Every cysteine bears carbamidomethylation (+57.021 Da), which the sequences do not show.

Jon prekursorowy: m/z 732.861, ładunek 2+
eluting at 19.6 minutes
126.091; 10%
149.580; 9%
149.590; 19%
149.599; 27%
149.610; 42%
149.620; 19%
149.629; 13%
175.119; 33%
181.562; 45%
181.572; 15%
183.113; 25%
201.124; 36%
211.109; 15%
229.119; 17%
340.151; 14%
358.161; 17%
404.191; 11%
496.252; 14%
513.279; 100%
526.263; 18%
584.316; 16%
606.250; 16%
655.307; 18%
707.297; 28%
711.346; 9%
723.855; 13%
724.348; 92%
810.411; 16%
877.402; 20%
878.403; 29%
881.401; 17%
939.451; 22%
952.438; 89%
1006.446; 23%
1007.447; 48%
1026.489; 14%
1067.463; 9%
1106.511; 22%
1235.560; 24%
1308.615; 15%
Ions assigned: y1 (175.119); y4 (526.263); y5 (655.307); y7 (881.401); y8 (952.438); y9 (1067.463); y11 (1308.615); b4 (513.279); b5 (584.316); b7 (810.411); b8 (939.451); b9 (1026.489); b4-NH3 (496.252); p-H2O 2+ (723.855); p-NH3 2+ (724.348)
Proposed peptide: RLQDAPEESYTR
Estimated probability: 99%
Elemental formula: C61H97N19O23; Cleavages seen: 8 of 11; Precursor neutral mass: 1463.707 Da; Peptide ends: one end was not made by the enzyme; Residues the ladder does not order: L2-Q3, P6-E7, Y10-T11

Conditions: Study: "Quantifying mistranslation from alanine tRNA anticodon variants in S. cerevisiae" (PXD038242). Derived from Saccharomyces cerevisiae. Experimental condition: material: cells; medium: medium lacking leucine and uracil. Enzyme used for proteolysis: trypsin. Mass spectrometer Orbitrap Eclipse, fragmentation HCD.